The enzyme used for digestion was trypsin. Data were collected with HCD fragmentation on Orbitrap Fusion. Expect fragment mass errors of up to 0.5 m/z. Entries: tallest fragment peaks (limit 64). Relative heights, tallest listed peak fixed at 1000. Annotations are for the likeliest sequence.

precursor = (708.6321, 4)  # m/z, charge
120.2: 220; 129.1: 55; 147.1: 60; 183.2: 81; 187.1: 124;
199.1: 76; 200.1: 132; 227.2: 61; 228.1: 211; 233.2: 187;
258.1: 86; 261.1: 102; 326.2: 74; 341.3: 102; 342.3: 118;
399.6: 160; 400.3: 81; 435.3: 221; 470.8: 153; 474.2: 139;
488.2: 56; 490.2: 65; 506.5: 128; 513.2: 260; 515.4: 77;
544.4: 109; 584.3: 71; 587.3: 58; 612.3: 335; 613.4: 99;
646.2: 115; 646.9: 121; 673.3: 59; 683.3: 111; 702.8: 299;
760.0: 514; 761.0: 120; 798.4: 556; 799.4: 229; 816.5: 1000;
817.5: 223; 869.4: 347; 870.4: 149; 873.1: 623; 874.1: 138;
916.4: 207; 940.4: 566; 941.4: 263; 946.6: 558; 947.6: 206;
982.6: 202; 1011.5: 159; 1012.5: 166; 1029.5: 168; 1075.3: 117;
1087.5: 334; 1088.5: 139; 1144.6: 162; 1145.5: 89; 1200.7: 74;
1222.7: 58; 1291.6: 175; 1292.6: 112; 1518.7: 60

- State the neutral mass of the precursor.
  It is 2830.499 Da, since (m/z − 1.00728) × 4 gives that value.

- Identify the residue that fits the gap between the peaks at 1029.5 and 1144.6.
  gap=115.1; residue=aspartate (D); residue mass=115.0

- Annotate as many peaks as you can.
  147.1  y1 +K
673.3  y5
916.4  y8 +GGE
1029.5  y9 +L
515.4  y9(2+)
1144.6  y10 +D
1291.6  y11 +F
646.2  y11(2+)
702.8  y12(2+) +L
1518.7  y13 +N
760.0  y13(2+)
816.5  y14(2+) +I
873.1  y15(2+) +I
946.6  y16(2+) +F
1075.3  y19(2+) +DAA
513.2  b5
612.3  b6 +V
683.3  b7 +A
342.3  b7(2+)
798.4  b8 +D
399.6  b8(2+)
869.4  b9 +A
435.3  b9(2+)
940.4  b10 +A
470.8  b10(2+)
1087.5  b11 +F
544.4  b11(2+)
1200.7  b12 +I
258.1  y2-H2O
1011.5  y9-H2O
1012.5  y9-NH3
584.3  a6
613.4  b6 13C
799.4  b8 13C
870.4  b9 13C
941.4  b10 13C
1088.5  b11 13C
1145.5  y10 13C
1292.6  y11 13C

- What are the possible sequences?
  RLGGEVADAAFIINLFDLGGEQRLEK
Chance of being right: 0.99
Could also be: -

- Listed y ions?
  y1, y5, y8, y9, y10, y11, y12, y13, y14, y15, y16 and y19.

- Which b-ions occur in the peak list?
  b5, b6, b7, b8, b9, b10, b11 and b12.

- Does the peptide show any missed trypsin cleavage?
  missed=2; after R1 and R23.